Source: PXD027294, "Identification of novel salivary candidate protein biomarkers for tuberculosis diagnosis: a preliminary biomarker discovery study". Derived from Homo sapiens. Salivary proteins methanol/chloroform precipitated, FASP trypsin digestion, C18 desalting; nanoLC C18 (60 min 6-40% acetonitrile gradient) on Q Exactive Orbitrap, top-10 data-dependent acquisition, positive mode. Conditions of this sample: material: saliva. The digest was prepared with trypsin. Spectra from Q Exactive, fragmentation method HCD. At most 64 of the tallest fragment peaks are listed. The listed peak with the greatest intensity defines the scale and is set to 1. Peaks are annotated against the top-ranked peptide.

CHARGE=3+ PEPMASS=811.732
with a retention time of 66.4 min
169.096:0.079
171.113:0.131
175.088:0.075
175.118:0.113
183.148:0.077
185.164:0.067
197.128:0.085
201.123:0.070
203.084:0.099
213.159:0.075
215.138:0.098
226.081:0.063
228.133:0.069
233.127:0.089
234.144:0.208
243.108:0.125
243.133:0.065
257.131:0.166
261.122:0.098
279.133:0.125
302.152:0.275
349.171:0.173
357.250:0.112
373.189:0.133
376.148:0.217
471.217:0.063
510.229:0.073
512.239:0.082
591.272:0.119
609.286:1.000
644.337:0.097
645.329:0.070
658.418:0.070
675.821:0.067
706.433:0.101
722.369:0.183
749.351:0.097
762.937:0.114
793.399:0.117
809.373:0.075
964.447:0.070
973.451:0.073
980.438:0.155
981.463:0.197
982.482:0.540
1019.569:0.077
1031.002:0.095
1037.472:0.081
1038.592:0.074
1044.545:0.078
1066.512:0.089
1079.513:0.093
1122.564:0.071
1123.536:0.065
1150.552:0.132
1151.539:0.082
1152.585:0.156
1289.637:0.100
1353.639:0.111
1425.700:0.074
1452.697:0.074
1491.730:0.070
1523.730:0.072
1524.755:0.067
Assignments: [(171.113, "b2"), (175.088, "y3(2+)"), (203.084, "MA internal"), (233.127, "PY-CO internal"), (234.144, "y2"), (243.108, "NQ internal"), (261.122, "PY internal"), (302.152, "b3"), (349.171, "y3"), (373.189, "b4"), (376.148, "PYD internal"), (471.217, "VNQE internal"), (512.239, "y4"), (591.272, "y5-H2O"), (609.286, "y5"), (645.329, "y11(2+)"), (722.369, "y6"), (749.351, "PYLPYD internal"), (981.463, "y17(2+)"), (982.482, "y8"), (1031.002, "y18(2+)"), (1066.512, "y19(2+)"), (1123.536, "y20-NH3(2+)"), (1152.585, "y10"), (1289.637, "y11")]
Plausible peptides:
1) GLMAVNQEVSDHGLPYLPYDSK, 99%
Modified residues: none
Formula: C108H165N27O35S
Theoretical neutral mass: 2432.1682 Da
Matched intensity: 57%
Bond coverage: 12 of 21
Protein: Lactoperoxidase (LPO, P22079)
Protein positions: 328-349
Protein's organism: Homo sapiens
Measured neutral mass: 2432.174 Da
Residues whose order the peaks leave open: G1-L2, N6-D11, G13-L14, P15-Y16, S21-K22